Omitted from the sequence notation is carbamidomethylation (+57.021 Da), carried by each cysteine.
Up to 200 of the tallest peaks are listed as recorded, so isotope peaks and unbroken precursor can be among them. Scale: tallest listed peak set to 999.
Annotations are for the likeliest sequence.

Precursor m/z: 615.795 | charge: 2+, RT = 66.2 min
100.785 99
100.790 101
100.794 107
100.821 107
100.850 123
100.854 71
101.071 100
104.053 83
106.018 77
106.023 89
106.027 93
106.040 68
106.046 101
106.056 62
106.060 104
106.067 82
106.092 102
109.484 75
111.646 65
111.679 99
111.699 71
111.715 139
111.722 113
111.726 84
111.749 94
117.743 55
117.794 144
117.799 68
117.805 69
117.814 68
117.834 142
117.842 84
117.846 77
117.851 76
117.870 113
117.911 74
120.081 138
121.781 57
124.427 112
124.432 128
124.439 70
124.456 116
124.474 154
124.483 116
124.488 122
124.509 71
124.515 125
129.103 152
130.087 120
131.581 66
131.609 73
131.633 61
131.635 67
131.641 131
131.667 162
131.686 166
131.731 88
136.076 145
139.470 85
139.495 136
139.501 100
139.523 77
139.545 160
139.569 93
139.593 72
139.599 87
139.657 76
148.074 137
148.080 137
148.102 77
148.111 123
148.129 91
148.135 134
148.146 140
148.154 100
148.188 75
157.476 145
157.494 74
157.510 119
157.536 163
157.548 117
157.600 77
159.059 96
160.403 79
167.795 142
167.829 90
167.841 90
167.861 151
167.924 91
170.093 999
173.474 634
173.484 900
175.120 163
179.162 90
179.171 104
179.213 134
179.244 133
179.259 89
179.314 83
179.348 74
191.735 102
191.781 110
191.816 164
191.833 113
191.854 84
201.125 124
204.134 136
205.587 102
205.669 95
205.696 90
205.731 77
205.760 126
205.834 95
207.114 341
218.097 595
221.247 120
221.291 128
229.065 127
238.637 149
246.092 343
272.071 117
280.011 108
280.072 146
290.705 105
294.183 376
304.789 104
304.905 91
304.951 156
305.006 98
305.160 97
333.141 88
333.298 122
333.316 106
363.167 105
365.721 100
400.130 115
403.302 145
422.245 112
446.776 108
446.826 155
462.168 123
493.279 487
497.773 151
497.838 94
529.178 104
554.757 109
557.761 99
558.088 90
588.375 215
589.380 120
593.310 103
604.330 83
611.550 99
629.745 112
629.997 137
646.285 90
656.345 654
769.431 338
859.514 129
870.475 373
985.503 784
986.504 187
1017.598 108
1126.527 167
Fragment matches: 294.18 (y2 +FK); 422.25 (y3 +Q); 493.28 (y4 +A); 656.35 (y5 +Y); 769.43 (y6 +L); 870.48 (y7 +T); 985.50 (y8 +D); 246.09 (b2 +NM); 462.17 (b4 +DT); 129.10 (y1-H2O); 130.09 (y1-NH3); 229.07 (b2-NH3); 218.10 (a2); 363.17 (int(YAQ)); 101.07 (imm(Q)); 104.05 (imm(M)); 120.08 (imm(F)); 136.08 (imm(Y)); 986.50 (y8 M+1)
Candidates:
1) NMDTLYAQFK 99%
Modifications: none
Theoretical neutral mass: 1229.5751 Da
Share of listed intensity explained: 23%
Backbone bonds with an ion: 7 of 9
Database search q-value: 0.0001
Source protein: Iron-sulfur cluster-binding protein (DVU_3033, Q726S3)
Precursor neutral mass: 1229.575 Da
Order taken from the database: N1-M2, F9-K10

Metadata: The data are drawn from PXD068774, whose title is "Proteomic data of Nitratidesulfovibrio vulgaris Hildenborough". Sample origin: Nitratidesulfovibrio vulgaris str. Hildenborough. Recorded for this sample: strain: Hildenborough DSM 644; material: whole cell pellet; treatment: no sulfamethoxazole; dose: 0 µM; medium: hydrogen, acetate, sulfate; time: day 31, late stationary phase; extract: tryptic digest of crude extract. Peptides were produced with trypsin as the protease. For these measurements the instrument was Orbitrap Fusion and fragmentation was done by HCD.